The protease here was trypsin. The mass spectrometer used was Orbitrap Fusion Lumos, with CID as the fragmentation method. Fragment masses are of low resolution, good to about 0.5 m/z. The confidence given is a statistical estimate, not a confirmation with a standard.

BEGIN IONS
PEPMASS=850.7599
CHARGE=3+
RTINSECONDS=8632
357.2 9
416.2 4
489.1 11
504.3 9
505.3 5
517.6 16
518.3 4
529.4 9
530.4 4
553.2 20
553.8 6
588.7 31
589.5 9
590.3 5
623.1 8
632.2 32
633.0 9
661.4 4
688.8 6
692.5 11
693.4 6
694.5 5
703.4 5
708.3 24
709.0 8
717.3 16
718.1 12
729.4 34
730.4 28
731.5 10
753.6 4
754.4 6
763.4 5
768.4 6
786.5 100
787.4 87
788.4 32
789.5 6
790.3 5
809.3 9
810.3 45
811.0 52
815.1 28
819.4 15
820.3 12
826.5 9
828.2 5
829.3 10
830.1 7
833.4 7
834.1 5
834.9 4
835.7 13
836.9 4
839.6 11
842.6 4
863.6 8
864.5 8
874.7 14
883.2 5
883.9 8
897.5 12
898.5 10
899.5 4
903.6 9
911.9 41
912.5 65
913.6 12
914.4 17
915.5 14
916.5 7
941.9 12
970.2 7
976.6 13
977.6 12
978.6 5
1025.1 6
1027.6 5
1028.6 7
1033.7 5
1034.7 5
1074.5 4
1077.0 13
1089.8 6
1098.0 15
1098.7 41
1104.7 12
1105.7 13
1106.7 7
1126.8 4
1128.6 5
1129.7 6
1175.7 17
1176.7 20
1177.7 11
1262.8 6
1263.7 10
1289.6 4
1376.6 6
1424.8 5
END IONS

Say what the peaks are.
357.2 → y4
504.3 → y5
729.4 → y7
786.5 → y8
914.4 → y9
1027.6 → y10
1128.6 → y11
416.2 → b2
529.4 → b3
692.5 → b4
863.6 → b6
976.6 → b7
1033.7 → b8
1104.7 → b9
1175.7 → b10
588.7 → b10++
1262.8 → b11
819.4 → b14++
883.2 → b15++
911.9 → b16++
1098.0 → b19++
768.4 → y8-H2O
897.5 → y9-NH3
810.3 → b14-H2O++
632.2 → y6 or b11++
530.4 → b3 13C
693.4 → b4 13C

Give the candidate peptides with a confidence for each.
(tmt)-SVLYGNLGAASC(cam)TLQGPQFGSHG
Confidence: 99%
Next best: none close

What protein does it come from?
tRNA pseudouridine synthase-like 1 (PUSL1, Q8N0Z8), residues 281 to 303.